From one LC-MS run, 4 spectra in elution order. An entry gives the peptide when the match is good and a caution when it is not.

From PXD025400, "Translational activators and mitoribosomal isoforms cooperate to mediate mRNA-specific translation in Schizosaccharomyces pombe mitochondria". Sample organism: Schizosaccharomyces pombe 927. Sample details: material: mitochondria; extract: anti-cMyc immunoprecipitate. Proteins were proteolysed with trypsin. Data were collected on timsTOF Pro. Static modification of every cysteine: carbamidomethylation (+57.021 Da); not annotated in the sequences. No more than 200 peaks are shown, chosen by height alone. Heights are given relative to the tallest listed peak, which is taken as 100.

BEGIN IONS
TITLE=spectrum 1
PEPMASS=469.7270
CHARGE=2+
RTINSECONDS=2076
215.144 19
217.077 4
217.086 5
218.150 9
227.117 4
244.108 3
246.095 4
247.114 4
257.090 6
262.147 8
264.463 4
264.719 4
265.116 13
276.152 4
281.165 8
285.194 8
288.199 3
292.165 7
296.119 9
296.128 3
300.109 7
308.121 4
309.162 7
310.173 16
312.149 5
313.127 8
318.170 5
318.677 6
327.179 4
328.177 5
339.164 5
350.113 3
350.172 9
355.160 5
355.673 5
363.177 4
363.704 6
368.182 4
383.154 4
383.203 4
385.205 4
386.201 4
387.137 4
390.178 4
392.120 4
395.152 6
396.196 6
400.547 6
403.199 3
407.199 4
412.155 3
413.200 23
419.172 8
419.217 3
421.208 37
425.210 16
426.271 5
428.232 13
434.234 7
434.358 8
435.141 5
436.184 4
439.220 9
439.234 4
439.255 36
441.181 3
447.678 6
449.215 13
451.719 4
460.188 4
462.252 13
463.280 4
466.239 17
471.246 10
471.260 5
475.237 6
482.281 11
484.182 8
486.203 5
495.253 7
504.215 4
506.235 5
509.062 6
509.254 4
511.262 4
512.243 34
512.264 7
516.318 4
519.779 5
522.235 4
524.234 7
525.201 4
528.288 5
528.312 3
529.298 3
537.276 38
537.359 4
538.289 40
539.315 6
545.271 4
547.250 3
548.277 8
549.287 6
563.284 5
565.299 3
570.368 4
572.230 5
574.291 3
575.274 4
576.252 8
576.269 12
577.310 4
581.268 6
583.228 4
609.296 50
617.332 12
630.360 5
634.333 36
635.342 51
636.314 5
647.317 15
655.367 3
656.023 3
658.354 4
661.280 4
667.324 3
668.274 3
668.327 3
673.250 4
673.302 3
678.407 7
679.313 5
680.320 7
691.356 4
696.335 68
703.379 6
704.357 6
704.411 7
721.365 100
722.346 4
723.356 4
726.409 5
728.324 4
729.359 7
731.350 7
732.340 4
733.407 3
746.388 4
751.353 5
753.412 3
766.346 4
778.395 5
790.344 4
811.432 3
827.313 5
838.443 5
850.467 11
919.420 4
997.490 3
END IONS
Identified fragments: 262.147 (y2), 425.210 (y3), 512.243 (y4), 609.296 (y5), 696.335 (y6), 407.199 (y3-H2O), 679.313 (y6-NH3), 396.196 (y7-H2O^2), 312.149 (b3-H2O)
ID: EISPSYSR - 0.75; or SESPVEYK - 0.10
Different peptides fit this precursor.
Neutral mass: 937.439 Da

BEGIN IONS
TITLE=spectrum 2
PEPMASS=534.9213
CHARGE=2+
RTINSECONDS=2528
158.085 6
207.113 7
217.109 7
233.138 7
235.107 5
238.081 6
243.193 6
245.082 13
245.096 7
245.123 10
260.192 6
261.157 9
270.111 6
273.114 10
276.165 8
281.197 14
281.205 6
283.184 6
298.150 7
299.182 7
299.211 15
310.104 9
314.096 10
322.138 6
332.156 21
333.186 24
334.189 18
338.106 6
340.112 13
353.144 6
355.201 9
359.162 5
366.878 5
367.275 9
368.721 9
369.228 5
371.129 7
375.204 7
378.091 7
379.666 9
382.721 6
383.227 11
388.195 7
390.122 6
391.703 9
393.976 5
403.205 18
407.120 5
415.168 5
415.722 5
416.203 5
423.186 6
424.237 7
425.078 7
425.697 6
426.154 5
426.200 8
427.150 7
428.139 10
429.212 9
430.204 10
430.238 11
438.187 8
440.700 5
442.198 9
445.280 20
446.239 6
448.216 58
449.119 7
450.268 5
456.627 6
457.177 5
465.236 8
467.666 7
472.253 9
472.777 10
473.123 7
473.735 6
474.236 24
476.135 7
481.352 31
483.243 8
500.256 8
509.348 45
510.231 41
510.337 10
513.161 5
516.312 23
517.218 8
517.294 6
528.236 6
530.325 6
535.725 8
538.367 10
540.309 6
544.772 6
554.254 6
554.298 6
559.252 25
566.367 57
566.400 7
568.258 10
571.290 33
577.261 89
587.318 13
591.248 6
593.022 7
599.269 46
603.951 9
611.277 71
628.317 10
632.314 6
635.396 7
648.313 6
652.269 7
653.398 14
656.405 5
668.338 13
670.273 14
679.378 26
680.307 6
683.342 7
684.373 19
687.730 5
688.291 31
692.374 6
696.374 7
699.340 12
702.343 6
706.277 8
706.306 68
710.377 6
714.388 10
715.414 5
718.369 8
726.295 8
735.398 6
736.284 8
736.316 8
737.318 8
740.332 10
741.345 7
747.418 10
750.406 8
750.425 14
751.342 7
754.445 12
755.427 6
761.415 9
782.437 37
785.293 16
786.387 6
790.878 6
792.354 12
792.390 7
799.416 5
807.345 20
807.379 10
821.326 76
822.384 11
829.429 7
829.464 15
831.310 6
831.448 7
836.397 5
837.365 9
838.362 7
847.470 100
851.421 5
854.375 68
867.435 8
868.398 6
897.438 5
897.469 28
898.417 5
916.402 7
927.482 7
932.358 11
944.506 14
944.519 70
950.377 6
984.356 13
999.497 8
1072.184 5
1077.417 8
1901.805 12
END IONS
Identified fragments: no assignments
ID: unidentified
Neutral mass: 1067.828 Da

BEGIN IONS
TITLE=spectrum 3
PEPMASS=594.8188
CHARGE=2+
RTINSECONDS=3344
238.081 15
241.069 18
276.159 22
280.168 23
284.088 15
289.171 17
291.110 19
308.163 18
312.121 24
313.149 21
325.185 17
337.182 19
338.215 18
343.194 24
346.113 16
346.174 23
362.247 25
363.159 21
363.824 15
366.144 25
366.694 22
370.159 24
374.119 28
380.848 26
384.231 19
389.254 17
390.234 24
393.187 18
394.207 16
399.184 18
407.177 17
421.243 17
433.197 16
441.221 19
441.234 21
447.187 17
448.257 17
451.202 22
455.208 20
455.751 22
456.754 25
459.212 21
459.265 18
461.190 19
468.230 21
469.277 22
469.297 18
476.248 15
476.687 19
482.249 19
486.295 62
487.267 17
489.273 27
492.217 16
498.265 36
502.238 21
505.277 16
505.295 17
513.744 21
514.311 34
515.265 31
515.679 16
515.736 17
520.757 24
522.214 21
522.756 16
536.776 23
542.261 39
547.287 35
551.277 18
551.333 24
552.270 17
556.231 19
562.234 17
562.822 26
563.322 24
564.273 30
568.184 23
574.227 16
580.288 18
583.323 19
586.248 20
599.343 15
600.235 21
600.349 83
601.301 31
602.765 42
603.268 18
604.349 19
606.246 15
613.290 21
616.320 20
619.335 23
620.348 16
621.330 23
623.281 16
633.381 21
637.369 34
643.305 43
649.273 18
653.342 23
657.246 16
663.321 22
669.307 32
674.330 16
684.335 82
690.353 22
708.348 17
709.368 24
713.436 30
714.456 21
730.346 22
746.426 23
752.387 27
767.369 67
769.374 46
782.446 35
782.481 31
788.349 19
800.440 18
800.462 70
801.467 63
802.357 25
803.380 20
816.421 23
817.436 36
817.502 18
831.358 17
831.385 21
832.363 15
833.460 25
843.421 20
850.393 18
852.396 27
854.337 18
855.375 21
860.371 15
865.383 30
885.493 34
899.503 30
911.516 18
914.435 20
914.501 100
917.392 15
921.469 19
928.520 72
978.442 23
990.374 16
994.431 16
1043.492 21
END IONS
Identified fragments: 389.254 (y3), 486.295 (y4), 600.349 (y5), 713.436 (y6), 800.462 (y7), 928.520 (y8), 469.277 (y4-NH3), 583.323 (y5-NH3), 782.446 (y7-H2O), 455.751 (y8-H2O^2), 325.185 (b3-CH4SO), 562.822 (parent-CH4SO^2), 563.322 (parent-CH4SO^2 isotope), 801.467 (y7 isotope)
ID: LM[+15.9949]QSLNPLTR - 0.85
Calculated mass: 1187.6332 Da; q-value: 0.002; Neutral mass: 1187.623 Da; Order not shown by the fragments: L1-M2, L8-R10

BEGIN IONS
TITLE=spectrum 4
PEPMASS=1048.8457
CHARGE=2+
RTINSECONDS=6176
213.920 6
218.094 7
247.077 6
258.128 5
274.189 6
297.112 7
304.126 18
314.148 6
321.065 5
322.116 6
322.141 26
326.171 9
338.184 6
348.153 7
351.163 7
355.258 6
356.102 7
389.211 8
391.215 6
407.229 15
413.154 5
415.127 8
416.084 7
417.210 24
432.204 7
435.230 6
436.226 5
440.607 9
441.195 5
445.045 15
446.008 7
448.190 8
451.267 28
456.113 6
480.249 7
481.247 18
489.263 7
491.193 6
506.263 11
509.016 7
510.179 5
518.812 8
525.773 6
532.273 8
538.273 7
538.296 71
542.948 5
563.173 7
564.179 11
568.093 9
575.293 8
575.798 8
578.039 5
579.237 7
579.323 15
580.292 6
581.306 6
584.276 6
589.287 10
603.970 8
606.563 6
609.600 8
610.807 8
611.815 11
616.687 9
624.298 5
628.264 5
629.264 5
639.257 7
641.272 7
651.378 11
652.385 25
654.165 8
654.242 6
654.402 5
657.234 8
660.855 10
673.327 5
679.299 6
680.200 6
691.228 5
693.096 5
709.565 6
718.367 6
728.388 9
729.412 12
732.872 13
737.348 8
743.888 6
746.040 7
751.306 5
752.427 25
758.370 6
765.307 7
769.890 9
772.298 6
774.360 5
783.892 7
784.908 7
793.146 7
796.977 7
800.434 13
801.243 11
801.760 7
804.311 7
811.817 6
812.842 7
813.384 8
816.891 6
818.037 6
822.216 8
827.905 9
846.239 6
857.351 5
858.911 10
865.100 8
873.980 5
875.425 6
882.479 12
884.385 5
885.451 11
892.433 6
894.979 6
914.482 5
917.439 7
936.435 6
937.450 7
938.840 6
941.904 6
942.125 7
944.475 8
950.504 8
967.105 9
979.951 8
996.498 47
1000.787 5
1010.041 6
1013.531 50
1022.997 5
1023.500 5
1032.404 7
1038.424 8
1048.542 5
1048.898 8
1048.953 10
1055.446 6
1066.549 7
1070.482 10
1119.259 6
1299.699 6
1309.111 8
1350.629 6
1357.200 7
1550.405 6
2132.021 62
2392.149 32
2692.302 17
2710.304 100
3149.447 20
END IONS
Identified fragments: no assignments
ID: no confident match
Neutral mass: 2095.677 Da